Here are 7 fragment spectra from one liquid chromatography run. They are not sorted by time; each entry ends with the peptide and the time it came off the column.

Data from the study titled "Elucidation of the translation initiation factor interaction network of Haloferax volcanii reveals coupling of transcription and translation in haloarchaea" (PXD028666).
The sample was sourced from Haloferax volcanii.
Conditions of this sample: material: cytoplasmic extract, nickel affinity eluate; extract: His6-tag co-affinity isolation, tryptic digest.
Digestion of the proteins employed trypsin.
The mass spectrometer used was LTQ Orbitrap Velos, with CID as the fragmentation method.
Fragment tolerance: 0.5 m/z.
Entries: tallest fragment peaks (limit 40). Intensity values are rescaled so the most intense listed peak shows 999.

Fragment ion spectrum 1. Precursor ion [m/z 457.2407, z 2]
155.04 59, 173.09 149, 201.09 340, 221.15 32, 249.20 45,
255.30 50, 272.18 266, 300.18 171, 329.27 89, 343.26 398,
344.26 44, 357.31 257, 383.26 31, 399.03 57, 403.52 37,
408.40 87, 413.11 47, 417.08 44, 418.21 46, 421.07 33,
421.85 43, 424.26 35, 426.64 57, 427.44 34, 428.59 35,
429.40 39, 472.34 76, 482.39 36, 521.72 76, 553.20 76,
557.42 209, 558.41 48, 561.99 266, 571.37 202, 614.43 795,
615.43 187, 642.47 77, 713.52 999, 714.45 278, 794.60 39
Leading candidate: AEVGDVAPR (very strong, 99%)
Peak identities: 173.09: a2, 201.09: b2, 255.30: y2-17, 272.18: y2 or a3, 300.18: b3, 329.27: a4, 343.26: y3, 357.31: b4, 421.85: y8^2, 472.34: b5, 557.42: y5, 558.41: y5+i, 571.37: b6, 614.43: y6, 615.43: y6+i, 642.47: b7, 713.52: y7, 714.45: y7+i
RT: 29.0 min

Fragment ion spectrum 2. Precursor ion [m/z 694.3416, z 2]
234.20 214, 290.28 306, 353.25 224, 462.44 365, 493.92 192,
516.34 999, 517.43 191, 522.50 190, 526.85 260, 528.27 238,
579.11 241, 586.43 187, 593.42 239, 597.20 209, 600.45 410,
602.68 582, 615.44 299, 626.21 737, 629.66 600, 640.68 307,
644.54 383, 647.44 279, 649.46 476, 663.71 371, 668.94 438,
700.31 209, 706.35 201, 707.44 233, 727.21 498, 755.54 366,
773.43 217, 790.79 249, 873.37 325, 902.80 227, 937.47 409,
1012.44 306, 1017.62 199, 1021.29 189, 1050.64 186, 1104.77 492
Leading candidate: LAVSDEEKPEDR (very strong, 99%)
Peak identities: 290.28: y2, 353.25: b4-18, 516.34: y4, 517.43: y4+i, 593.42: y10-18^2, 602.68: y10^2, 615.44: b6, 644.54: y5, 773.43: y6, 1017.62: y8, 1104.77: y9
RT: 26.1 min

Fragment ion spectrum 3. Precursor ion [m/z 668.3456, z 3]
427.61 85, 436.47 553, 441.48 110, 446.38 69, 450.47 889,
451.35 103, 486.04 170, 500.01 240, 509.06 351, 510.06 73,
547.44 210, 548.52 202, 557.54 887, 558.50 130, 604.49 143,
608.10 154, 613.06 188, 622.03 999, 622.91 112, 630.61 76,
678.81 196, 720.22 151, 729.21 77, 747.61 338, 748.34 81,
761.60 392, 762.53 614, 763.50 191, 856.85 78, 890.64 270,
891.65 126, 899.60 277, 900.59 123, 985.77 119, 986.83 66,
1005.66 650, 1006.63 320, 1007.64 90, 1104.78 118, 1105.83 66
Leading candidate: IREFTDHVDEITTTAVR (very strong, 99%)
Peak identities: 446.38: y4, 450.47: b7^2, 500.01: b8^2, 547.44: y5, 557.54: b9^2, 678.81: b11^2 or y12^2, 720.22: b12-18^2, 729.21: b12^2, 761.60: y7, 762.53: b6, 763.50: b6+i, 890.64: y8, 891.65: y8+i, 899.60: b7, 900.59: b7+i, 1005.66: y9, 1006.63: y9+i, 1104.78: y10, 1105.83: y10+i
RT: 65.3 min

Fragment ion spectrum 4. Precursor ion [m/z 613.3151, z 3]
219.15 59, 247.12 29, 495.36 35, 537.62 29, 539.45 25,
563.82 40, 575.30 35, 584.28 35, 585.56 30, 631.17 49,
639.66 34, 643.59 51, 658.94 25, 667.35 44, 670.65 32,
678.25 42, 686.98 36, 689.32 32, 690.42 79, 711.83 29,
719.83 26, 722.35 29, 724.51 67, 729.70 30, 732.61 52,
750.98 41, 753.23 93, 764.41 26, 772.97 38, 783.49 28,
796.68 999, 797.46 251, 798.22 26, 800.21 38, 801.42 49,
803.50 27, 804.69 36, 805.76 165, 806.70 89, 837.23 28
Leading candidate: FVSGMREEVIDSLVEK (very strong, 99%)
Peak identities: 219.15: a2, 247.12: b2, 575.30: y5, 658.94: y11^2, 678.25: b6, 690.42: y6, 753.23: y13^2, 796.68: y14^2, 803.50: y7
RT: 90.3 min

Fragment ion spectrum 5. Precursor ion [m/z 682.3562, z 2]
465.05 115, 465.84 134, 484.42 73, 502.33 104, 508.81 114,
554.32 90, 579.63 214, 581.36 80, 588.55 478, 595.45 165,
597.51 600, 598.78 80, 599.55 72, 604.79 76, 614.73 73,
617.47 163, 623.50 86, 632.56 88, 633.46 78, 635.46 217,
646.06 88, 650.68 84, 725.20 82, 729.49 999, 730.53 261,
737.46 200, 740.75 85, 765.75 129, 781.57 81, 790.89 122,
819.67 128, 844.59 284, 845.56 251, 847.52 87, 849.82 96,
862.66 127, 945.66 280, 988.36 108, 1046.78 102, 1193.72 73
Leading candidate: AVFTTDPGMGVIR (very strong, 99%)
Peak identities: 502.33: b5-18, 588.55: y11-18^2, 597.51: y11^2, 617.47: b6-18, 632.56: y6, 635.46: b6, 729.49: y7, 730.53: y7+i, 844.59: y8, 945.66: y9, 1046.78: y10, 1193.72: y11
RT: 86.6 min

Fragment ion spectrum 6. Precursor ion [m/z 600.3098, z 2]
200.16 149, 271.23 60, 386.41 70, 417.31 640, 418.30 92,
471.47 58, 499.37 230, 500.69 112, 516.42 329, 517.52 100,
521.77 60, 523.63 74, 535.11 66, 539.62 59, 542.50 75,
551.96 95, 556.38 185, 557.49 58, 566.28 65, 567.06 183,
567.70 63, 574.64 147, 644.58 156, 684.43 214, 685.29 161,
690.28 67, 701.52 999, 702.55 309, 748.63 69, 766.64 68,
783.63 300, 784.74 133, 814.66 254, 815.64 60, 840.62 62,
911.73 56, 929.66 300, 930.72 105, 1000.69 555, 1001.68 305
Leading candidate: AQADLGQVGANR (very strong, 99%)
Peak identities: 200.16: b2, 271.23: b3, 386.41: b4, 417.31: y4, 418.30: y4+i, 471.47: a5, 499.37: b5, 516.42: y5, 517.52: y5+i, 556.38: b6, 557.49: b6+i, 644.58: y6, 684.43: b7, 701.52: y7, 702.55: y7+i, 766.64: b8-17, 783.63: b8, 784.74: b8+i, 814.66: y8, 815.64: y8+i, 840.62: b9, 929.66: y9, 930.72: y9+i, 1000.69: y10, 1001.68: y10+i
RT: 31.6 min

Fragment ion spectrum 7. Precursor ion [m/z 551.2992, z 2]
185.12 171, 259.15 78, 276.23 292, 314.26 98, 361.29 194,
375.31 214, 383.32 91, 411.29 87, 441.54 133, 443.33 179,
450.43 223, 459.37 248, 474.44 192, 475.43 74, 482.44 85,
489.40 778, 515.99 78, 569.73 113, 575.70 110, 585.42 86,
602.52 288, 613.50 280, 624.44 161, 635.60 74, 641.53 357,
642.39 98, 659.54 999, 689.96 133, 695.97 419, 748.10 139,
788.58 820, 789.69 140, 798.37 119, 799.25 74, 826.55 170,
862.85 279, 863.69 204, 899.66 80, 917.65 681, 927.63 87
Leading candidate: ALEEGLNVTR (very strong, 99%)
Peak identities: 185.12: b2, 259.15: y2-17, 276.23: y2, 314.26: b3, 375.31: y3, 443.33: b4, 459.37: y8^2, 489.40: y4, 515.99: y9^2, 585.42: y5-17 or a6, 602.52: y5, 613.50: b6, 659.54: y6, 788.58: y7, 789.69: y7+i, 826.55: b8, 917.65: y8, 927.63: b9
RT: 50.3 min